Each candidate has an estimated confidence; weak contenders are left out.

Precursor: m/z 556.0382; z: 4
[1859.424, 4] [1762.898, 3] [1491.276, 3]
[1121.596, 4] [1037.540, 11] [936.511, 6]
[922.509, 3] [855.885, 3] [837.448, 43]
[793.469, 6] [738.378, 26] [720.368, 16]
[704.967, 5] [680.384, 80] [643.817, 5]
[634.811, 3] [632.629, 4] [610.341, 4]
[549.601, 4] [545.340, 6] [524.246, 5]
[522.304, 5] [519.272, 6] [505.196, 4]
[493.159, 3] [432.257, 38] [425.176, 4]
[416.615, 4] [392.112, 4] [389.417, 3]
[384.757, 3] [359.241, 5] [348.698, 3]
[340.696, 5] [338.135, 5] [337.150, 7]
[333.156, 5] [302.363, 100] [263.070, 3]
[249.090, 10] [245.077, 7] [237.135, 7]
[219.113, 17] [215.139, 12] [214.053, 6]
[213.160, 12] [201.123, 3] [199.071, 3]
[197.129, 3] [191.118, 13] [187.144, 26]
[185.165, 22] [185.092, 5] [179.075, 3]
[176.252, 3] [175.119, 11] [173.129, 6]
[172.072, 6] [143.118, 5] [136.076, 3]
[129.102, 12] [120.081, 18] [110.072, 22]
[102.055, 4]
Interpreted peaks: 175.119 y1 +R | 359.241 y3 +AL | 680.384 y6 +PSH | 340.696 y6++ | 793.469 y7 +L | 922.509 y8 +E | 1037.540 y9 +D | 519.272 y9++ | 215.139 b2 +TI | 522.304 b5 +VHA | 738.378 b7 +SE | 837.448 b8 +V | 936.511 b9 +V | 197.129 b2-H2O | 720.368 b7-H2O | 187.144 a2 | 173.129 VT-CO internal | 185.092 PS internal | 185.165 IV-CO internal | 201.123 VT internal | 213.160 IV internal | 237.135 VH internal | 245.077 DE internal | 249.090 TM[Oxidation] internal | 263.070 M[Oxidation]D internal | 392.112 M[Oxidation]DE internal | 425.176 HASE internal | 493.159 TM[Oxidation]DE internal | 505.196 M[Oxidation]DEL internal | 102.055 Imm-E | 110.072 Imm-H
Candidate sequences:
1) TIVHASEVVTM[Oxidation]DELPSHALR	0.99
PTMs: oxidation on M11
Theoretical neutral mass: 2220.1209 Da
Share of listed intensity explained: 55%
Backbone bonds with an ion: 11 of 19
Protein: Phosphate acyltransferase (plsX, Q5ZVP8)
Neutral mass: 2220.124 Da

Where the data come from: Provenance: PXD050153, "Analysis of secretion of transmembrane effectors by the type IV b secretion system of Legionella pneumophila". The sample was obtained from Legionella pneumophila. The proteins had been digested by trypsin. Data were collected with HCD fragmentation on Q Exactive.